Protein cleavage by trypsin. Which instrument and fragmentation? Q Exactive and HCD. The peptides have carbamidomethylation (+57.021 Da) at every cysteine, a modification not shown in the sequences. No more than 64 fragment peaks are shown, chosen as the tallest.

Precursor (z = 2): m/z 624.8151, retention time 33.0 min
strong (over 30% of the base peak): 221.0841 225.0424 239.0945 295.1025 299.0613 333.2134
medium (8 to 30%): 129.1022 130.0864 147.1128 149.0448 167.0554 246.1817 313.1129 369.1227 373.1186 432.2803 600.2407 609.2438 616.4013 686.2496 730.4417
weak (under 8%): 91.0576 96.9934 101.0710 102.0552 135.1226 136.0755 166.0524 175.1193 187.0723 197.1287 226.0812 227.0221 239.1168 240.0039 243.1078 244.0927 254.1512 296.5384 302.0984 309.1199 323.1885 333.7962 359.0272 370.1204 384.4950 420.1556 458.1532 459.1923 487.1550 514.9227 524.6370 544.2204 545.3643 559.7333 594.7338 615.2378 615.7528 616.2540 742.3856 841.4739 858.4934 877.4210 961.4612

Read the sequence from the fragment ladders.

Given a precursor m/z of 624.8151 and a charge of 2+, the neutral mass equals 1247.616 Da.

Stepping through the y ions from the C-terminus, beginning from water plus a proton (19.018):
y1 147.1128: +128.0950 = K
y2 246.1817: +99.0689 = V
y3 333.2134: +87.0317 = S
y4 432.2803: +99.0669 = V
y5 545.3643: +113.0840 = L/I
y6 616.4013: +71.0370 = A
y7 730.4417: +114.0404 = N
y8 858.4934: +128.0517 = Q
From the end of the y ladder to the whole peptide (MH+): 390.13 = an unresolved gap

Combined: <gap 390.13>QNALVSVK. These steps give only the mass of each gap. Any L could be I.

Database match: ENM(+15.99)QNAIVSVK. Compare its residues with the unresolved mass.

Gap 390.13 -> ENM(+15.99) (390.121)
Peptide mass: 1247.618 Da (calculated).

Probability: 99%
Marked peaks:
101.07,imm Q
102.06,a(1)
129.10,y(1)-H2O
130.09,y(1)-NH3
147.11,y(1)
226.08,b(2)-H2O
244.09,b(2)
246.18,y(2)
333.21,y(3)
373.12,b(3)-H2O
432.28,y(4)
545.36,y(5)
616.40,y(6)
686.25,b(6)-H2O
730.44,y(7)
841.47,y(8)-NH3
858.49,y(8)